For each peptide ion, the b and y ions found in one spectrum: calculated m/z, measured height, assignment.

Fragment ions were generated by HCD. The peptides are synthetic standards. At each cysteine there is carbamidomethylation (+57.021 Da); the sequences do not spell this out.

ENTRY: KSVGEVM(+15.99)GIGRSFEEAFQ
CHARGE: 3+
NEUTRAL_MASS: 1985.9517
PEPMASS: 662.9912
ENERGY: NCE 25
m/z & Abund & Ion \\
920.949 & 98 & b17^2 \\
847.414 & 100 & b16^2 \\
811.896 & 25 & b15^2 \\
804.392 & 1 & b8 \\
747.371 & 9 & b7 \\
682.853 & 3 & b13^2 \\
600.335 & 1 & b6 \\
565.803 & 1 & b11^2 \\
374.189 & 1 & b7^2 \\
365.182 & 3 & y3 \\
294.145 & 35 & y2 \\
147.076 & 80 & y1 \\
END

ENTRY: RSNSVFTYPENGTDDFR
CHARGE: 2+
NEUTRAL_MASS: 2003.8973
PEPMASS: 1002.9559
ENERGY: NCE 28
m/z & Abund & Ion \\
1683.724 & 40 & b15 \\
1568.698 & 20 & b14 \\
955.463 & 20 & b8 \\
437.214 & 20 & y3 \\
322.187 & 100 & y2 \\
END

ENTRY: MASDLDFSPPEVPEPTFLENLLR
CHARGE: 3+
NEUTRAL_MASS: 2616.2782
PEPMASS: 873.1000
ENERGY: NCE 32
m/z & Abund & Ion \\
1653.885 & 4 & y14 \\
1427.789 & 3 & y12 \\
1328.721 & 57 & y11 \\
1289.572 & 4 & b12 \\
1231.668 & 10 & y10 \\
1208.108 & 1 & y21^2 \\
1190.503 & 3 & b11 \\
1102.625 & 100 & y9 \\
1005.573 & 28 & y8 \\
964.408 & 3 & b9 \\
904.525 & 45 & y7 \\
875.972 & 1 & y15^2 \\
780.323 & 3 & b7 \\
757.457 & 32 & y6 \\
714.398 & 1 & y12^2 \\
664.864 & 6 & y11^2 \\
644.373 & 30 & y5 \\
633.255 & 6 & b6 \\
551.816 & 42 & y9^2 \\
518.228 & 3 & b5 \\
515.330 & 18 & y4 \\
405.144 & 5 & b4 \\
401.287 & 4 & y3 \\
290.117 & 3 & b3 \\
288.203 & 4 & y2 \\
203.085 & 15 & b2 \\
175.119 & 14 & y1 \\
END

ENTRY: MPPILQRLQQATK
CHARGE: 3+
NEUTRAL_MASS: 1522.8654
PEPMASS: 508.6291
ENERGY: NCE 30
m/z & Abund & Ion \\
1085.643 & 2 & y9 \\
696.920 & 43 & y12^2 \\
688.399 & 4 & y6 \\
648.393 & 100 & y11^2 \\
599.867 & 6 & y10^2 \\
543.325 & 7 & y9^2 \\
486.783 & 1 & y8^2 \\
319.198 & 2 & y3 \\
248.160 & 3 & y2 \\
229.101 & 4 & b2 \\
147.113 & 4 & y1 \\
END

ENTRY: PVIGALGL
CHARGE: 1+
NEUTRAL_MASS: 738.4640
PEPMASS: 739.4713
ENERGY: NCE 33
m/z & Abund & Ion \\
608.377 & 10 & b7 \\
551.355 & 36 & b6 \\
543.350 & 17 & y6 \\
438.271 & 100 & b5 \\
430.266 & 8 & y5 \\
373.245 & 3 & y4 \\
367.234 & 38 & b4 \\
310.213 & 35 & b3 \\
302.207 & 14 & y3 \\
197.128 & 84 & b2 \\
189.123 & 5 & y2 \\
END

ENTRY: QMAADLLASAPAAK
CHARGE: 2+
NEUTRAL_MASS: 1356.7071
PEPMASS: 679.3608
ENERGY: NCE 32
m/z & Abund & Ion \\
1229.656 & 2 & y13 \\
1098.615 & 28 & y12 \\
1027.578 & 16 & y11 \\
956.541 & 20 & y10 \\
841.514 & 20 & y9 \\
743.376 & 1 & b7 \\
728.430 & 43 & y8 \\
630.292 & 3 & b6 \\
615.346 & 65 & y7 \\
544.309 & 33 & y6 \\
517.208 & 3 & b5 \\
457.277 & 19 & y5 \\
402.181 & 2 & b4 \\
386.240 & 100 & y4 \\
331.143 & 19 & b3 \\
289.187 & 5 & y3 \\
260.106 & 22 & b2 \\
218.150 & 16 & y2 \\
147.113 & 9 & y1 \\
END

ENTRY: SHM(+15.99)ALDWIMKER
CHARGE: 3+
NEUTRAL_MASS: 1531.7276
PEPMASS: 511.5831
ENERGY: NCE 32
m/z & Abund & Ion \\
1090.571 & 3 & y8 \\
977.487 & 11 & y7 \\
970.445 & 2 & b8 \\
862.460 & 9 & y6 \\
857.361 & 13 & b7 \\
676.381 & 28 & y5 \\
671.282 & 28 & b6 \\
654.826 & 11 & y10^2 \\
581.308 & 11 & y9^2 \\
563.297 & 100 & y4 \\
556.255 & 7 & b5 \\
545.789 & 7 & y8^2 \\
489.247 & 5 & y7^2 \\
443.171 & 9 & b4 \\
432.257 & 30 & y3 \\
431.734 & 18 & y6^2 \\
429.184 & 2 & b7^2 \\
372.134 & 8 & b3 \\
338.694 & 6 & y5^2 \\
336.145 & 1 & b6^2 \\
304.162 & 8 & y2 \\
282.152 & 9 & y4^2 \\
225.098 & 42 & b2 \\
175.119 & 15 & y1 \\
END

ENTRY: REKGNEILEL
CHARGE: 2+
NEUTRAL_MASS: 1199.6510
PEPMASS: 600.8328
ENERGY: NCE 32
m/z & Abund & Ion \\
1069.564 & 14 & b9 \\
940.521 & 60 & b8 \\
827.437 & 100 & b7 \\
714.353 & 70 & b6 \\
585.310 & 12 & b5 \\
535.285 & 22 & b9^2 \\
471.267 & 10 & b4 \\
470.764 & 23 & b8^2 \\
414.222 & 81 & b7^2 \\
374.229 & 9 & y3 \\
357.680 & 19 & b6^2 \\
286.151 & 6 & b2 \\
261.145 & 11 & y2 \\
132.102 & 17 & y1 \\
END

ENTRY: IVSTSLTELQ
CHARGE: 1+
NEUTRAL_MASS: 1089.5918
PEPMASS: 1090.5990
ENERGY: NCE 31
m/z & Abund & Ion \\
831.446 & 42 & b8 \\
702.403 & 35 & b7 \\
490.251 & 54 & y4 \\
488.271 & 65 & b5 \\
389.203 & 46 & y3 \\
300.192 & 26 & b3 \\
260.160 & 100 & y2 \\
213.160 & 51 & b2 \\
147.076 & 48 & y1 \\
END

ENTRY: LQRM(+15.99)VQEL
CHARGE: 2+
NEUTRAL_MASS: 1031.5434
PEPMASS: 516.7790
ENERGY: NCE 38
m/z & Abund & Ion \\
919.467 & 10 & y7 \\
901.456 & 17 & b7 \\
791.408 & 8 & y6 \\
772.413 & 46 & b6 \\
644.355 & 83 & b5 \\
545.286 & 51 & b4 \\
398.251 & 33 & b3 \\
386.710 & 11 & b6^2 \\
322.681 & 21 & b5^2 \\
273.147 & 27 & b4^2 \\
261.145 & 8 & y2 \\
242.150 & 63 & b2 \\
132.102 & 100 & y1 \\
END

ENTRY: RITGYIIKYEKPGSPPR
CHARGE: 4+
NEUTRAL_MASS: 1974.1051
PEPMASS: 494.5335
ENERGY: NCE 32
m/z & Abund & Ion \\
1237.694 & 1 & b10 \\
1158.627 & 1 & y10 \\
1030.532 & 9 & y9 \\
945.588 & 5 & b8 \\
867.468 & 7 & y8 \\
853.467 & 1 & y15^2 \\
817.493 & 30 & b7 \\
760.435 & 1 & b13^2 \\
738.426 & 9 & y7 \\
704.409 & 75 & b6 \\
692.901 & 4 & y12^2 \\
683.398 & 18 & b11^2 \\
636.359 & 53 & y11^2 \\
619.351 & 9 & b10^2 \\
610.331 & 94 & y6 \\
607.009 & 2 & y16^3 \\
591.325 & 100 & b5 \\
579.817 & 93 & y10^2 \\
569.314 & 1 & y15^3 \\
554.829 & 6 & b9^2 \\
536.303 & 4 & b14^3 \\
515.769 & 63 & y9^2 \\
513.278 & 45 & y5 \\
488.285 & 10 & b12^3 \\
462.270 & 5 & y12^3 \\
456.257 & 18 & y4 \\
455.934 & 1 & b11^3 \\
434.238 & 4 & y8^2 \\
428.262 & 31 & b4 \\
424.575 & 10 & y11^3 \\
409.250 & 2 & b7^2 \\
386.880 & 18 & y10^3 \\
371.240 & 2 & b3 \\
370.222 & 10 & b9^3 \\
369.716 & 14 & y7^2 \\
369.224 & 32 & y3 \\
352.708 & 1 & b6^2 \\
305.669 & 61 & y6^2 \\
272.172 & 7 & y2 \\
185.116 & 4 & y3^2 \\
175.119 & 8 & y1 \\
END